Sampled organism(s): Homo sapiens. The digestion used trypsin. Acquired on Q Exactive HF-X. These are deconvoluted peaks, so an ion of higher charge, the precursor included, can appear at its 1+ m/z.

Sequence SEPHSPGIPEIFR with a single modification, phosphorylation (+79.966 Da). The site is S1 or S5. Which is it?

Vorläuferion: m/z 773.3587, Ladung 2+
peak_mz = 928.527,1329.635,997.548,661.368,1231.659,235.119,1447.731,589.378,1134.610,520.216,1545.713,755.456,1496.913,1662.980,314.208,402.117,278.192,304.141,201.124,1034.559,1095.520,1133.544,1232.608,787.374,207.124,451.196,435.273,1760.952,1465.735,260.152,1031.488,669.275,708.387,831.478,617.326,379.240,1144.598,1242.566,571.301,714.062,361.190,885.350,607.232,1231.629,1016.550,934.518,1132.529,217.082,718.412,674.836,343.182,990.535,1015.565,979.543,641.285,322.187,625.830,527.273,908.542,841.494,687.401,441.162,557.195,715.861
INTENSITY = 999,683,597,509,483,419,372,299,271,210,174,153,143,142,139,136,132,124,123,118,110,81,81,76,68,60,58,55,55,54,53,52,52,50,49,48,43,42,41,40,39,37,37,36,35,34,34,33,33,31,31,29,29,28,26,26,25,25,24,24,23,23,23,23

A fit to b4 at 451.196, y9 at 1095.520 and y11 at 1329.635 is obtained with S5 and not with S1. S5 is the modified position, so the peptide reads SEPHS[+79.9663]PGIPEIFR.

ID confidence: very strong, 99%
Annotated peaks: 207.12 = int. PH-CO, 217.08 = b2, 235.12 = int. PH, 322.19 = y2, 402.12 = int. PHS[+79.9663], 435.27 = y3, 451.20 = b4, 520.22 = b5-H3PO4, 661.37 = y5, 669.28 = int. PHS[+79.9663]PGI, 787.37 = b8-H3PO4, 831.48 = y7, 885.35 = b8, 928.53 = y8, 997.55 = y9-H3PO4, 1095.52 = y9, 1134.61 = y10-H3PO4, 1231.66 = y11-H3PO4, 1329.64 = y11, 1545.71 = prec